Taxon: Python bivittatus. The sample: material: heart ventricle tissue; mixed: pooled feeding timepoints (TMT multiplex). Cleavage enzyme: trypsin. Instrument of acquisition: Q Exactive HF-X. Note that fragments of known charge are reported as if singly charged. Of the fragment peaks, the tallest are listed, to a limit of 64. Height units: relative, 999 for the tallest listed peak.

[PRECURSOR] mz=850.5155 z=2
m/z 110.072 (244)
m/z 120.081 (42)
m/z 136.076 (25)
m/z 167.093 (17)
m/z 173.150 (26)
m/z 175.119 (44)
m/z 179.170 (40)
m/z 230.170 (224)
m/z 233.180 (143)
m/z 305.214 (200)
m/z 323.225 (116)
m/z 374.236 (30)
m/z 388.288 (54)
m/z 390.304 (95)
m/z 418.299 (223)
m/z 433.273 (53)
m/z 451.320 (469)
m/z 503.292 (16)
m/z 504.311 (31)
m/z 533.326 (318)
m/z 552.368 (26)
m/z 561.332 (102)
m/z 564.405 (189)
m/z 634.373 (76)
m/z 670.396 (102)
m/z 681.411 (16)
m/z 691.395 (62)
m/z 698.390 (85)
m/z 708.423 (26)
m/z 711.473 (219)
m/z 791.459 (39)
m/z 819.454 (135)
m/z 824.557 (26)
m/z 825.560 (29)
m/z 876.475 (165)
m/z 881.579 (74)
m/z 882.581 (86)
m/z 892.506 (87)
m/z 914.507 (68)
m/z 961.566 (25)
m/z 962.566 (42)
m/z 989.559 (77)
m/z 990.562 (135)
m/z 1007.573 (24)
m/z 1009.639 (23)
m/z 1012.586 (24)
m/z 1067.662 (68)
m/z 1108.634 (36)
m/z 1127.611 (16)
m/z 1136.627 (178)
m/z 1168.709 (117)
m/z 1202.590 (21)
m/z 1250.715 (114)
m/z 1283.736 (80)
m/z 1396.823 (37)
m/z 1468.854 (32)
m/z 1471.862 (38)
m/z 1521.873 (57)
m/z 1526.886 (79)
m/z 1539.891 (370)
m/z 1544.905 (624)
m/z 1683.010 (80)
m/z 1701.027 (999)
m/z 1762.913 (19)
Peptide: (tmtpro)-LDTGQGLFLK(tmtpro)
Estimated probability: 99%
Runners-up: none in contention
PTMs: a TMTpro tag on the N-terminus and a TMTpro tag on K10
Monoisotopic mass: 1699.0166 Da
Share of listed intensity explained: 36%
Protein's organism: Python bivittatus
Order not shown by the fragments: none
Ion assignments:
451.320,y1
564.405,y2
711.473,y3
824.557,y4
881.579,y5
1009.639,y6
418.299,b1
533.326,b2
634.373,b3
691.395,b4
819.454,b5
876.475,b6
989.559,b7
1136.627,b8
390.304,a1
791.459,a5
961.566,a7
1108.634,a8
120.081,imm. F
305.214,tag ion